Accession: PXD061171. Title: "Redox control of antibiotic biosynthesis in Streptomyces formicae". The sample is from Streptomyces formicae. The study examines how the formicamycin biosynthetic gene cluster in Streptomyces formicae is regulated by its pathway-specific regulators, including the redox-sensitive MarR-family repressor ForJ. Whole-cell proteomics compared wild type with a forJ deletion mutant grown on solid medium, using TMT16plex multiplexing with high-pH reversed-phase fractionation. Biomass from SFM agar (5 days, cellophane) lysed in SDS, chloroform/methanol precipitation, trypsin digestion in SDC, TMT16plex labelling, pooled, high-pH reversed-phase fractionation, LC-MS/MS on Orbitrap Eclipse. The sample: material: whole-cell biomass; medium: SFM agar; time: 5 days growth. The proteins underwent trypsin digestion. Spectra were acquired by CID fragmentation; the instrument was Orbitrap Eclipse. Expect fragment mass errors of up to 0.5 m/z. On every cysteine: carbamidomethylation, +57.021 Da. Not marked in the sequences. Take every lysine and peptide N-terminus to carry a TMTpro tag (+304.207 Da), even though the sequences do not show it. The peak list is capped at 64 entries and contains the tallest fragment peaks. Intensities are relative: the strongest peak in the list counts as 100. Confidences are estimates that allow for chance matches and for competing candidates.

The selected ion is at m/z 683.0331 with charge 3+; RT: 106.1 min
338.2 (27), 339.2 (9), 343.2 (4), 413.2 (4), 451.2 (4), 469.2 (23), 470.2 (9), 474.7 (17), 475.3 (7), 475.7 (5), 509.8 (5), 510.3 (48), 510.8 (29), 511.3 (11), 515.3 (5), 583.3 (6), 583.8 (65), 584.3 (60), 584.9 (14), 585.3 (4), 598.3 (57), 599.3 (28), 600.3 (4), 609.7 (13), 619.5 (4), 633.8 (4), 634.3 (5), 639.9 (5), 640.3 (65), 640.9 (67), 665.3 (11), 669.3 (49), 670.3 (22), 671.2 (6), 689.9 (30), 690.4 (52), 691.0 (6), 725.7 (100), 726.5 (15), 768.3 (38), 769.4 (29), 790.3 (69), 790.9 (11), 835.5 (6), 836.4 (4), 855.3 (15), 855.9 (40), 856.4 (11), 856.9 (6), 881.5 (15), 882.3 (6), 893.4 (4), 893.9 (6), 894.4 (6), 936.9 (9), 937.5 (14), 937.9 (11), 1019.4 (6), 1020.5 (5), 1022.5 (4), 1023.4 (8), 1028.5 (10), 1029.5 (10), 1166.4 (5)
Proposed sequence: SQSLDLAFLVAEMYR
Confidence: fairly high
Other contenders: none close
Modified residues: only the fixed ones | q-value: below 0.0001
Peak identities: y2+ (338.2), y3-H2O+ (451.2), y3+ (469.2), y3+ iso1 (470.2), b6++ (474.7), b7++ (510.3), b8++ (583.8), y4+ (598.3), y4+ iso1 (599.3), b9++ (640.3), y5+ (669.3), y5+ iso1 (670.3), b10++ (689.9), b11++ (725.7), y6+ (768.3), b12++ (790.3), b5+ (835.5), b5+ iso1 (836.4), b13++ (855.9), y7+ (881.5), y7+ iso1 (882.3), b14++ (937.5), b7+ (1019.4), b7+ iso1 (1020.5), y8+ (1028.5)